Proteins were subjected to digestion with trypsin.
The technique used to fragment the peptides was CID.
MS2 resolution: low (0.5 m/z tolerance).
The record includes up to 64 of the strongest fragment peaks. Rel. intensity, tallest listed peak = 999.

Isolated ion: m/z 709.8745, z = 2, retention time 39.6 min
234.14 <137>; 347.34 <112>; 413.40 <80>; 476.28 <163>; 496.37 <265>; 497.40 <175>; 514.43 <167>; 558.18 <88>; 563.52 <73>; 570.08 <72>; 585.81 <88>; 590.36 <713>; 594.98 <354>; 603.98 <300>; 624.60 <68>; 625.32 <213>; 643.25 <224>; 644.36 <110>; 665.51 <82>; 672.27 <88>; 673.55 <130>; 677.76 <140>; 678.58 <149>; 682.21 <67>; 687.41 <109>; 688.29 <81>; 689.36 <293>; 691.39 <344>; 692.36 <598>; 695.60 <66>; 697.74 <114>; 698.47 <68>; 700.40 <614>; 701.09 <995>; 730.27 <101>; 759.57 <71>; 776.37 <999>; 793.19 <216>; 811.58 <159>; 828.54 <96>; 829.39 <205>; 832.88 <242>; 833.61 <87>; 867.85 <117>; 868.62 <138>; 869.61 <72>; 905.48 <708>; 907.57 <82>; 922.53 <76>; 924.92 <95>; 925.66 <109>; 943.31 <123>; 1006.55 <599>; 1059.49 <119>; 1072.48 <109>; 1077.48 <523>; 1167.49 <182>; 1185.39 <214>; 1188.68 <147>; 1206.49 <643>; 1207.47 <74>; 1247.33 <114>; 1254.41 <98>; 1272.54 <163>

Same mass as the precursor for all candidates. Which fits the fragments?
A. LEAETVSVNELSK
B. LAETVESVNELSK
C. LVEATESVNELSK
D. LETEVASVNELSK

C. Matched b and y fragment ions: 13 for A, 15 for B, 20 for C and 13 for D.

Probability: 0.99
Peak identities: [(234.14, "y2"), (347.34, "y3"), (413.40, "b4"), (476.28, "y4"), (496.37, "b5-H2O"), (514.43, "b5"), (590.36, "y5"), (594.98, "y11-H2O 2+"), (603.98, "y11 2+"), (625.32, "b6-H2O"), (643.25, "b6"), (644.36, "b6 iso1"), (672.27, "y6-NH3"), (689.36, "y6"), (701.09, "precursor-H2O 2+"), (730.27, "b7"), (759.57, "y7-NH3"), (776.37, "y7"), (829.39, "b8"), (905.48, "y8"), (943.31, "b9"), (1006.55, "y9"), (1059.49, "y10-H2O"), (1072.48, "b10"), (1077.48, "y10"), (1167.49, "b11-H2O"), (1185.39, "b11"), (1206.49, "y11"), (1207.47, "y11 iso1"), (1272.54, "b12")]